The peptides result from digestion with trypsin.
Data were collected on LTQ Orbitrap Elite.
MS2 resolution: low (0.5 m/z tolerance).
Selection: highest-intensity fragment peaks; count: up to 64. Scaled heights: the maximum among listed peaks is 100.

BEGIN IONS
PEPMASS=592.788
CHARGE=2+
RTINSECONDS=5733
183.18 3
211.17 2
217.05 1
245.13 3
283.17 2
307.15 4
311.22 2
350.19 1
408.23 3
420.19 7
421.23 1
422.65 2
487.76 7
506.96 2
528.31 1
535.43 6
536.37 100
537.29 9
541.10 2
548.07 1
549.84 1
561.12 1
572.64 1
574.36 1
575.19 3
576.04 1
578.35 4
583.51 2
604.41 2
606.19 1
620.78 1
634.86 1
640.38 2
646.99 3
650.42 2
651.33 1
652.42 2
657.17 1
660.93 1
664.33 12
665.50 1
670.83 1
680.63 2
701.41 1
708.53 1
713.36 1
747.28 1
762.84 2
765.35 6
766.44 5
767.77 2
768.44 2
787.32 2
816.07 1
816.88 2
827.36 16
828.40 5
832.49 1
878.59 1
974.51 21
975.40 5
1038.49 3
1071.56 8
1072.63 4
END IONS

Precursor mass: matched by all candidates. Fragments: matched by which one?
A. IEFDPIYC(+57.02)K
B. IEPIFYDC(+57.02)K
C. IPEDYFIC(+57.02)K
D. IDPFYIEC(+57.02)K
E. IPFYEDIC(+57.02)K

IPFYEDIC(+57.02)K, listed as E. b and y ions matched in the spectrum: 7 for A, 6 for B, 10 for C, 5 for D and 14 for E.

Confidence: high, 99%
Fragment ions:
- 307.15: y2
- 420.19: y3
- 535.43: y4
- 664.33: y5
- 827.36: y6
- 974.51: y7
- 487.76: y7^2
- 1071.56: y8
- 536.37: y8^2
- 211.17: b2
- 765.35: b6
- 1038.49: b8
- 183.18: a2
- 421.23: y3 13C
- 665.50: y5 13C
- 828.40: y6 13C
- 975.40: y7 13C
- 1072.63: y8 13C